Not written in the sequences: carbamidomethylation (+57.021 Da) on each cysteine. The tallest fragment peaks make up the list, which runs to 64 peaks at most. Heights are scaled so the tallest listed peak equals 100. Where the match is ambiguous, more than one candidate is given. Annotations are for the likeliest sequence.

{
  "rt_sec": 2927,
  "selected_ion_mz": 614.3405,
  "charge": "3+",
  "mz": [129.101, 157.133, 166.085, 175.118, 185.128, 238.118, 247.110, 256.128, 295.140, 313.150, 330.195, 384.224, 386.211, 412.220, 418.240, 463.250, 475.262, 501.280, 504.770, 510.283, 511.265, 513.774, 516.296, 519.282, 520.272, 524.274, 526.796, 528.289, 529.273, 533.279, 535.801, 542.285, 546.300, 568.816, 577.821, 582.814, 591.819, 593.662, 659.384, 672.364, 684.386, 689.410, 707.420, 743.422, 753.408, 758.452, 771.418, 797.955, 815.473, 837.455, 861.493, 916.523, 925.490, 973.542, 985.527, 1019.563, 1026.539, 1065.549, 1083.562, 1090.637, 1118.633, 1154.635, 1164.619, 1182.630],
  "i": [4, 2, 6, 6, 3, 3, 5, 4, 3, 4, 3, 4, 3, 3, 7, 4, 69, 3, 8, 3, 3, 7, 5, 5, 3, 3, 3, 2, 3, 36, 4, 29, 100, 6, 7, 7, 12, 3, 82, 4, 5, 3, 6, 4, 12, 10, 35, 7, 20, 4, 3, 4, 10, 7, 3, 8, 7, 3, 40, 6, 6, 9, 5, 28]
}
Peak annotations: y1 175.118, y4 418.240, y5 475.262, y6 546.300, y7 659.384, y7^2 330.195, y8 758.452, y9 815.473, y10 916.523, y11 973.542, y12^2 535.801, y17^2 797.955, b2 247.110, b4 516.296, b6 684.386, b7 771.418, b7^2 386.211, b9 925.490, b9^2 463.250, b10 1026.539, b10^2 513.774, b11 1083.562, b11^2 542.285, b12 1182.630, b12^2 591.819, y6-H2O 528.289, y6-NH3 529.273, y12-H2O^2 526.796, b7-CH4SO 707.420, b7-H2O 753.408, b9-CH4SO 861.493, b10-H2O^2 504.770, b11-CH4SO 1019.563, b11-H2O 1065.549, b11-H2O^2 533.279, b12-CH4SO 1118.633, b12-H2O 1164.619, b12-H2O^2 582.814, a7 743.422, a12 1154.635, internal IA-CO 157.133, internal IA 185.128, internal PAS-H2O 238.118, internal PAS 256.128, internal ASPG 313.150, internal PGTGV 412.220
Proposed sequence: VM[Oxidation]LRPASPGTGVIAGGSVR, probability 0.99
Calculated mass: 1839.9989 Da; Protein's organism: Pisum sativum; Measured neutral mass: 1840.000 Da

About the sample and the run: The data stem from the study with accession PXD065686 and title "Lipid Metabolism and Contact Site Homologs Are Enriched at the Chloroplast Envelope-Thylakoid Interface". The sample was sourced from Lathyrus oleraceus. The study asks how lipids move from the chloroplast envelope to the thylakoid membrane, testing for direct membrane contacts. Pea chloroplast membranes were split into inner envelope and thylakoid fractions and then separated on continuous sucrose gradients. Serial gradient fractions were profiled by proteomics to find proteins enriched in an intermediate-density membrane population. Sample details: material: chloroplast membrane fraction; extract: sucrose gradient membrane fraction, in-gel tryptic digest. Peptides were produced with trypsin as the protease. Instrument = Orbitrap Eclipse.